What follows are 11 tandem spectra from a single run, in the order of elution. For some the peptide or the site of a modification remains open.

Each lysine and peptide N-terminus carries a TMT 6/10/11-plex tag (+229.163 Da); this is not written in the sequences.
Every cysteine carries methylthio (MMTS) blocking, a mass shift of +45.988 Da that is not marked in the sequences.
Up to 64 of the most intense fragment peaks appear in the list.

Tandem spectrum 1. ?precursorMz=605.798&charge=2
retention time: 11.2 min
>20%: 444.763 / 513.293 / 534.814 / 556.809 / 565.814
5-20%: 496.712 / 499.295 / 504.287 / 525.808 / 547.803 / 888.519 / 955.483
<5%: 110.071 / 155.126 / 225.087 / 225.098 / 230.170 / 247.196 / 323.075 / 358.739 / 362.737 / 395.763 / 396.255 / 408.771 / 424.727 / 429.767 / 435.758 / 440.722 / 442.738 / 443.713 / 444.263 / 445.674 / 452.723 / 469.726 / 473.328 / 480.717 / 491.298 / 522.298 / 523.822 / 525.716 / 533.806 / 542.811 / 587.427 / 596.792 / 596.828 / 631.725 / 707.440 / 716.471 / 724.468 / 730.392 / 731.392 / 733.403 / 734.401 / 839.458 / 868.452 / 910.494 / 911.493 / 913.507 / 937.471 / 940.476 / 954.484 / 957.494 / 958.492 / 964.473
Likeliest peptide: unknown

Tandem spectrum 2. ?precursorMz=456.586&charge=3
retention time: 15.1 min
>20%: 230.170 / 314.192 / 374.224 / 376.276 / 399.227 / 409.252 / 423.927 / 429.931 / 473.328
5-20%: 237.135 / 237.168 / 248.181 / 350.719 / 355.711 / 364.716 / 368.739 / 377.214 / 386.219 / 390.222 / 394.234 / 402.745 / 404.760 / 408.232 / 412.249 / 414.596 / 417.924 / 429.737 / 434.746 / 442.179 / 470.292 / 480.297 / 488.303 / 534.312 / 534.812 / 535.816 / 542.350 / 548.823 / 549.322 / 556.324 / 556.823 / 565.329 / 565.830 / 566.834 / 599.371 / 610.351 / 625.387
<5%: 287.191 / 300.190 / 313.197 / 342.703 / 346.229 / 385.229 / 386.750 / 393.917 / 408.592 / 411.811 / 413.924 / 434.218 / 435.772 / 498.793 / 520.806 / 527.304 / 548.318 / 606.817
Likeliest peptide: GSPRTS[Phospho]PK
Est. probability: 70%
Other possibilities: -
Fragment ions: 376.276 [y1 +K] | 473.328 [y2 +P] | 237.168 [y2 2+] | 287.191 [b1 +G] | 374.224 [b2 +S] | 314.192 [b4 2+ +PR] | 364.716 [b5 2+ +T] | 542.350 [y3-H3PO4] | 610.351 [b4-NH3] | 355.711 [b5-H2O 2+] | 399.227 [b6-H3PO4 2+] | 346.229 [a2] | 423.927 [parent-H3PO4 3+] | 230.170 [tag ion]

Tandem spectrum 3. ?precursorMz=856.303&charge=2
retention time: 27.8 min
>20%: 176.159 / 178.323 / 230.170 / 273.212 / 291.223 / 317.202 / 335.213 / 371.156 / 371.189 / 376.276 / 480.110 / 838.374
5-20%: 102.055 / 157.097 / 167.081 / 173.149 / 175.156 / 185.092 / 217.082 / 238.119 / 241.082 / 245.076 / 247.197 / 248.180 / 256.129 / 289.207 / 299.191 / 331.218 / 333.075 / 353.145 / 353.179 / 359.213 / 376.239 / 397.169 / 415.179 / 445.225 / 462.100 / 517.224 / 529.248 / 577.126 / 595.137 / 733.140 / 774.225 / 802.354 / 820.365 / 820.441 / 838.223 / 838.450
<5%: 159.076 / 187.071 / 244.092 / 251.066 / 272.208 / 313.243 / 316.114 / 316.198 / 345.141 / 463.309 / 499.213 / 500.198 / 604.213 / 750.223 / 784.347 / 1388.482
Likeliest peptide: no reliable match

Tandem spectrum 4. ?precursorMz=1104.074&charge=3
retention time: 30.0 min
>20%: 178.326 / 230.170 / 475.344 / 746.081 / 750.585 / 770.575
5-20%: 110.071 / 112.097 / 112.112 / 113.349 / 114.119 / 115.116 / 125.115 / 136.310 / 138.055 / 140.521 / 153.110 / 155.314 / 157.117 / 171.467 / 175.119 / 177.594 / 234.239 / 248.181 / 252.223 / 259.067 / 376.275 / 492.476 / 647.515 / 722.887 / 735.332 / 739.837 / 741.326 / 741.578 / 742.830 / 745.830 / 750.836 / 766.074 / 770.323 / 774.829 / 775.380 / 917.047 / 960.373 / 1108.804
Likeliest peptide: not identified

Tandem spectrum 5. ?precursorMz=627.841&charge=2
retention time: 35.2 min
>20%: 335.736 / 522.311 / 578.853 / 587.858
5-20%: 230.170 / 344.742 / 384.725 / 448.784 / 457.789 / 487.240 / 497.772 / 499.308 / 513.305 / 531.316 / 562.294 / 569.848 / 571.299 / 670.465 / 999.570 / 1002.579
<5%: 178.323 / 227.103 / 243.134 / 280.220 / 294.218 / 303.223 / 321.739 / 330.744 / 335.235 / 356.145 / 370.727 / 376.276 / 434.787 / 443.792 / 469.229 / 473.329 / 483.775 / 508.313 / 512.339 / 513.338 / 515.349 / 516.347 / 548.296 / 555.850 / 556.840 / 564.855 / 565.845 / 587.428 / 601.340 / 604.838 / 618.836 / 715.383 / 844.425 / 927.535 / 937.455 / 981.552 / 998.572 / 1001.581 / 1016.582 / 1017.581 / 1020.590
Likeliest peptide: no confident match

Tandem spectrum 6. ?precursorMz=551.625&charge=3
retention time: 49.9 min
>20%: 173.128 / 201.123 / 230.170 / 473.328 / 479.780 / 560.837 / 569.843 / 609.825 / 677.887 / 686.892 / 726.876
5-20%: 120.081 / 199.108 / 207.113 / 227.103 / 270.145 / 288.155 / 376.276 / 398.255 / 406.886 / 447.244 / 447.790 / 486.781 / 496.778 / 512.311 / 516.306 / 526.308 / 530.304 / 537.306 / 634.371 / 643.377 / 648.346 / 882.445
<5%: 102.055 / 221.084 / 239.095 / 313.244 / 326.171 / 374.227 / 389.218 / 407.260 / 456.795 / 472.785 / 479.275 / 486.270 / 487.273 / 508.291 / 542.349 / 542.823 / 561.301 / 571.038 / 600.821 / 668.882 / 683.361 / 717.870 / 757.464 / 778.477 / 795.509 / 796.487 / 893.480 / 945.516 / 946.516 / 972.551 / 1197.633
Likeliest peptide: unknown

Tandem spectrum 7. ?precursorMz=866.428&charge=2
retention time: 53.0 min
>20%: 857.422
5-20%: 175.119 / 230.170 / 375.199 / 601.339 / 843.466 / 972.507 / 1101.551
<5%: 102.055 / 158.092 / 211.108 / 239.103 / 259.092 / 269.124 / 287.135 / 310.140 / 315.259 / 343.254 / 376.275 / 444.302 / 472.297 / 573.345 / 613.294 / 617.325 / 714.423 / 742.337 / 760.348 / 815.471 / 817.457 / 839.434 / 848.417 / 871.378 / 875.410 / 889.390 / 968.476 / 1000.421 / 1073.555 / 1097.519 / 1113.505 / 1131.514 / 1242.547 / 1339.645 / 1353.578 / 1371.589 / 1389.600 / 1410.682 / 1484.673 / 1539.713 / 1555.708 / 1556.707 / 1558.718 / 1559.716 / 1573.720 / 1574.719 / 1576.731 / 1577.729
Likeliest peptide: no reliable match

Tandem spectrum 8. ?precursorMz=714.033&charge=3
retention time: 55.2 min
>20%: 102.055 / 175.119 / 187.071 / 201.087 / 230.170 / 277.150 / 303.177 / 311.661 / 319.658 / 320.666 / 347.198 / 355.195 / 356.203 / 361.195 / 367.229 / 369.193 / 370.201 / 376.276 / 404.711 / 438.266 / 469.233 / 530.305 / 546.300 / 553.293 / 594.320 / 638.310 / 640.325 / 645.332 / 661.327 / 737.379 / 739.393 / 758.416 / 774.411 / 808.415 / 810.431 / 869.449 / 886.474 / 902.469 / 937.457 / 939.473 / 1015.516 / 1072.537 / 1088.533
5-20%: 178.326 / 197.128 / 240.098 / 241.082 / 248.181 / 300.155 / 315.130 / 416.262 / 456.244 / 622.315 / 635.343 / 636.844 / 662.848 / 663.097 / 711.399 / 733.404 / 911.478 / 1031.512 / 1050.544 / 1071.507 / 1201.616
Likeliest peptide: no reliable match

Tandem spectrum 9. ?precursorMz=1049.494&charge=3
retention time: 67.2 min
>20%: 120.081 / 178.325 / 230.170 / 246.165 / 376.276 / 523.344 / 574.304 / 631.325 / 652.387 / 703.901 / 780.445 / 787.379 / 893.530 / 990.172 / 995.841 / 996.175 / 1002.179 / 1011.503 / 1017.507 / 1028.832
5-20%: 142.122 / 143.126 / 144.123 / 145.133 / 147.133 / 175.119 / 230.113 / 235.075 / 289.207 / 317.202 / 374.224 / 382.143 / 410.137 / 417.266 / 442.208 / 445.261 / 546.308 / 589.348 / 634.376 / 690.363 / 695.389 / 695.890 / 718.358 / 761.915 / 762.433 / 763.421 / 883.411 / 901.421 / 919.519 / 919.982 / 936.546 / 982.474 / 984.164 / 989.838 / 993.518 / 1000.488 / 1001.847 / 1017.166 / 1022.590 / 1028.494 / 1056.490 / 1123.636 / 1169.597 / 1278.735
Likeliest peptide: unidentified

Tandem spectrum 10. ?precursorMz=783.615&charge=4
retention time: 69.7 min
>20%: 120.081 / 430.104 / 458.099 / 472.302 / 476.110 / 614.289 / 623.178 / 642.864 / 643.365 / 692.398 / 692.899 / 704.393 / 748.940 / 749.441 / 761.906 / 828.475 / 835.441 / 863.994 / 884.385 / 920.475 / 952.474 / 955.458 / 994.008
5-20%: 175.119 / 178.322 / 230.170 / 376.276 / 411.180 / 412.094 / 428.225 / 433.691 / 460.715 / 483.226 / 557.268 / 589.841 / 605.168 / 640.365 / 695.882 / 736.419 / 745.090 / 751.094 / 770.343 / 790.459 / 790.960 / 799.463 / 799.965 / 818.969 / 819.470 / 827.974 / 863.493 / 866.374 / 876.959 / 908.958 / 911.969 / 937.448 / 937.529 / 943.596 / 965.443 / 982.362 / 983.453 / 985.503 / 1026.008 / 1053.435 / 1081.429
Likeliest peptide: no peptide assigned

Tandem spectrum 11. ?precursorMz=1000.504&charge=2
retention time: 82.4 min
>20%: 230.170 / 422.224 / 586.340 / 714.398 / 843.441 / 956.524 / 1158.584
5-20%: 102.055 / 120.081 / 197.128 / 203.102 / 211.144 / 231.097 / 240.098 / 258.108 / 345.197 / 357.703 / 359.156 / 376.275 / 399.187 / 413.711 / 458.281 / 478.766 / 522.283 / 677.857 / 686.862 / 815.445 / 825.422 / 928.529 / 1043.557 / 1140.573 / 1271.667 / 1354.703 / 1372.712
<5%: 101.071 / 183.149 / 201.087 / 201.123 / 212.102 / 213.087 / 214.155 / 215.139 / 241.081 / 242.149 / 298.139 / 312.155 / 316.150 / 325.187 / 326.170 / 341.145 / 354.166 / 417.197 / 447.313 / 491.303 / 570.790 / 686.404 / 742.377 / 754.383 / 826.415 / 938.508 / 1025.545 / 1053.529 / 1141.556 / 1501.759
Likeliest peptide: unknown

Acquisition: The sample material stems from Mus musculus. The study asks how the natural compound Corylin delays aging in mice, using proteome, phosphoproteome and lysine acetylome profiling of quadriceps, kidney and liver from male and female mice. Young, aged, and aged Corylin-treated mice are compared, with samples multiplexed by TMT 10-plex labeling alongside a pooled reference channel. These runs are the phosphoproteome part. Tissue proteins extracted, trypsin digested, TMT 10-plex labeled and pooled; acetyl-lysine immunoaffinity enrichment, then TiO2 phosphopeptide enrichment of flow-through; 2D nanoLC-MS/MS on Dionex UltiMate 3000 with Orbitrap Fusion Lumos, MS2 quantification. Conditions of this sample: strain: C57BL/6J; material: quadriceps muscle; extract: TiO2 phosphopeptide enrichment (acetyl-lysine flow-through); sex: male; mixed groups: young, aged, aged + Corylin, pooled reference. The protein sample was treated with trypsin for digestion. What were the spectra measured on? Orbitrap Fusion Lumos.